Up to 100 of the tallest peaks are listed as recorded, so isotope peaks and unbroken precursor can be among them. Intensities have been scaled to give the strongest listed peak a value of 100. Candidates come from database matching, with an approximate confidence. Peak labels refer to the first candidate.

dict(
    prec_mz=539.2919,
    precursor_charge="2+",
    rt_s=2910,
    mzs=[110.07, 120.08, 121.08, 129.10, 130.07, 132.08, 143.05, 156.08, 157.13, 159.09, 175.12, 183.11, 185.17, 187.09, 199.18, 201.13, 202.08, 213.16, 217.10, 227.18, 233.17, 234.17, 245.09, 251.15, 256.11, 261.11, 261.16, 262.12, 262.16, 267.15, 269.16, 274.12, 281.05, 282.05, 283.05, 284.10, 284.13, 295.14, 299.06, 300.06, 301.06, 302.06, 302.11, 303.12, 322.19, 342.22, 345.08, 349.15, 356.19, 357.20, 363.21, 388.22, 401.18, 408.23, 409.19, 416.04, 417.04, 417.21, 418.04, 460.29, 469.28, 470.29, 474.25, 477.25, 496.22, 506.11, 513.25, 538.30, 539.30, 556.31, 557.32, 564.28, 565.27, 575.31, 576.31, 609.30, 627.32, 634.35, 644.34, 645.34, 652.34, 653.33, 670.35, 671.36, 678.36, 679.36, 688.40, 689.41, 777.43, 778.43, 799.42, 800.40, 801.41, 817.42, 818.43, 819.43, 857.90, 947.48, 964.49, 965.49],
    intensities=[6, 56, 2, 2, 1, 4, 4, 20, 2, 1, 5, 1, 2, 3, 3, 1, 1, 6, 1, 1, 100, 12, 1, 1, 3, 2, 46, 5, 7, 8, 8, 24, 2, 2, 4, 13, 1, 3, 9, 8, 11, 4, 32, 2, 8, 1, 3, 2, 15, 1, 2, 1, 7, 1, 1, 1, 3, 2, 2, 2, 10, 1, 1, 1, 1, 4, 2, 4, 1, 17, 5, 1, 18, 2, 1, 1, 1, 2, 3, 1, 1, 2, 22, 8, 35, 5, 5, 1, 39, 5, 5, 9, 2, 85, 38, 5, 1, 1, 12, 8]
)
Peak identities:
110.07 imm. H
120.08 imm. F
121.08 imm. F iso1
156.08 y1
183.11 int(SL-H2O)
201.13 int(SL)
202.08 int(NS)
233.17 a2
234.17 a2 iso1
251.15 y2-H2O
261.16 b2
262.12 int(FN)
262.16 b2 iso1
267.15 int(FF-CO)
269.16 y2
295.14 int(FF)
349.15 int(FNS)
356.19 y3
357.20 y3 iso1
408.23 b3
409.19 int(FFN)
469.28 y4
470.29 y4 iso1
496.22 int(FFNS)
556.31 y5
557.32 y5 iso1
609.30 b5
652.34 y6-H2O
653.33 y6-NH3
670.35 y6
671.36 y6 iso1
799.42 y7-H2O
800.40 y7-NH3
801.41 y7-NH3 iso1
817.42 y7
818.43 y7 iso1
819.43 y7 iso2
964.49 y8
965.49 y8 iso1
Suggested sequence: IFFNSLSLH - 0.99
Mods: none
Formula: C52H76N12O13
Intensity explained: 63%
Cleavages seen: 8 of 8
Protein: Conserved oligomeric Golgi complex subunit 6 (COG6, Q9Y2V7)
Location: 413-421
Protein's organism: Homo sapiens
Neutral mass: 1076.569 Da
Residues the ladder does not order: none

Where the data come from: Taxon: Homo sapiens. The spectra were recorded with HCD fragmentation.